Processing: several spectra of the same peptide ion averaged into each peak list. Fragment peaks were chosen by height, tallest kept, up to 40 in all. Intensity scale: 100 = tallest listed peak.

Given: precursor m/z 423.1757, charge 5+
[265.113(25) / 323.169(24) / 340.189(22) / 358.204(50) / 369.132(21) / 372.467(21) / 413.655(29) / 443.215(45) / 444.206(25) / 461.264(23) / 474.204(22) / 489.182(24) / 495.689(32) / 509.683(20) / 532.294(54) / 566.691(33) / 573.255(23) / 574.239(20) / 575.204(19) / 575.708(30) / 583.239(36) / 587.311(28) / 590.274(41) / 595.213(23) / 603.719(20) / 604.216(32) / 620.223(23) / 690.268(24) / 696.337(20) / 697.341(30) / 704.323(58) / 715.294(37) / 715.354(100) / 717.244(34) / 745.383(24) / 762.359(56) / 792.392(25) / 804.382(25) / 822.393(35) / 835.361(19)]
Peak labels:
| m/z | ion |
|---|---|
| 443.215 | y(3) +MHR |
| 590.274 | y(4) +F |
| 704.323 | y(5) +N |
| 835.361 | y(6) +M |
| 369.132 | b(3) +C[Carbamidomethyl]AH |
| 620.223 | b(5) +HN |
| 575.204 | b(9) 2+ |
| 603.719 | b(10) 2+ +G |
| 573.255 | y(4)-NH3 |
| 717.244 | b(6)-NH3 |
| 566.691 | b(9)-NH3 2+ |
| 595.213 | b(10)-NH3 2+ |
Sequences that fit:
  C[Carbamidomethyl]AHHNNHYDGAMNFMHR	0.99
Formula: C87H122N32O25S3

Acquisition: Species sampled: Zea mays. Fragmented using CID.